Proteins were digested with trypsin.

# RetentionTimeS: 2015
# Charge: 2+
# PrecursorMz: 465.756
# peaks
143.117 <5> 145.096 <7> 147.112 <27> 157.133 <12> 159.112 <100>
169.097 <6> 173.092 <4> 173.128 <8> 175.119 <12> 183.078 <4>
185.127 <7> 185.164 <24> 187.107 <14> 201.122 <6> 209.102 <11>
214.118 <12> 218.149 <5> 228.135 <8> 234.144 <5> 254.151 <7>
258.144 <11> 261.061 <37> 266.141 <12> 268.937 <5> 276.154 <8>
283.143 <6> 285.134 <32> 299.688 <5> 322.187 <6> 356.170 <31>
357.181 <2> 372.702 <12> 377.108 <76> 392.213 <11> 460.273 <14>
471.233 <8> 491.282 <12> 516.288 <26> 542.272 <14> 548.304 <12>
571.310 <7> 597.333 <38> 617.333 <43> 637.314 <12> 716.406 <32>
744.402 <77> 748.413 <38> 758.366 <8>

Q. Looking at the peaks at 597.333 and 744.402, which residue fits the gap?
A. gap=147.069; residue=phenylalanine (F); residue mass=147.068

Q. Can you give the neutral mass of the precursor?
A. 929.497 Da; that is (m/z − 1.00728) times 2.

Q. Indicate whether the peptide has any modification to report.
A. Nope.

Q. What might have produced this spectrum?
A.
* SVFHAIEK: firm, 99%

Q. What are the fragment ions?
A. a2 159.112, y6 744.402, y5 597.333, int FHA 356.170, y1 147.112, y4 460.273, b2 187.107, b5 542.272, y6(2+) 372.702, y2-H2O 258.144, y2 276.154, b4 471.233, int HAI 322.187, b2-H2O 169.097

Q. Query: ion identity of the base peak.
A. m/z 159.112 is identified as a2, representing the first 2 residues (SV), charge 1+, minus CO.

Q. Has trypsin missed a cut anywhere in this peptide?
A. The peptide contains none.

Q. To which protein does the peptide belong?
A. Midasin (MDN1, A0A1P8AUY4), residues 3144 to 3151; number of other genes with the same peptide: 4.